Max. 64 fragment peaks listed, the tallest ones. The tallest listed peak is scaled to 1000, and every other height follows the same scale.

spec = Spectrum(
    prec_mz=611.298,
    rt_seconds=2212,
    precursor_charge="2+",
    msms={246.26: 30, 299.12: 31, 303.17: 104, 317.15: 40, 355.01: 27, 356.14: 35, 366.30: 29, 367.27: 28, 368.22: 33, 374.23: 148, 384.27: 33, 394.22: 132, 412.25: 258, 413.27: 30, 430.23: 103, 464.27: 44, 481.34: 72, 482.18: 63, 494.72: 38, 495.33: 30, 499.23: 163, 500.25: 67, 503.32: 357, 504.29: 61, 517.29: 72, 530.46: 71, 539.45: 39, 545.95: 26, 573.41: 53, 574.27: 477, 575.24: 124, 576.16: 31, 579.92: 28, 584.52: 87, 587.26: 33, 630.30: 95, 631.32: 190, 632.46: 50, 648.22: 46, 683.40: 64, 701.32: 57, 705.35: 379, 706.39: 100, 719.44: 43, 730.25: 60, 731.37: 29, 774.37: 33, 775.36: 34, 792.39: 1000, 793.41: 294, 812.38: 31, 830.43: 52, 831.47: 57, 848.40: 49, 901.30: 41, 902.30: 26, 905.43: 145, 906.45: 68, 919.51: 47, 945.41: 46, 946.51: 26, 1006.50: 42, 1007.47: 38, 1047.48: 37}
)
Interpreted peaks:
y2 +AR	246.26
y3 +G	303.17
y4 +A	374.23
y5 +E	503.32
y6 +A	574.27
y7 +M	705.35
y8 +S	792.39
y9 +L	905.43
y10 +T	1006.50
b4	317.15
b5 +L	430.23
b6 +S	517.29
b7 +M	648.22
b8 +A	719.44
b9 +E	848.40
b10 +A	919.51
b12 +GA	1047.48
y8-18	774.37
y8-17	775.36
b4-18	299.12
b5-18	412.25
b6-18	499.23
b7-18	630.30
b7-17	631.32
b8-18	701.32
b9-18	830.43
b5-18 iso1	413.27
b6-18 iso1	500.25
y5 iso1	504.29
y6 iso1	575.24
b7-17 iso1	632.46
y7 iso1	706.39
y8 iso1	793.41
y9 iso1	906.45
Peptide call: GSATLSMAEAGAR - 99%
Modifications: none
Molecular formula: C48H84N16O19S
Matched intensity: 78%
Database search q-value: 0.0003
Precursor neutral mass: 1220.581 Da
Order taken from the database: G1-A3

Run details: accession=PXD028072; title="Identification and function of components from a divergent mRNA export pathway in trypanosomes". The origin of the sample is Trypanosoma cruzi Dm28c. The study looks for protein interactors of the mRNA export factors TcSub2 and TceIF4AIII in Trypanosoma cruzi, to find new parts of the trypanosome mRNA maturation and export machinery. Each bait purification is paired with a wild-type control purification. Enzyme used for proteolysis: trypsin. The spectra were recorded on LTQ Orbitrap XL ETD. Fragments were measured at unit resolution, so match them within 0.5 m/z.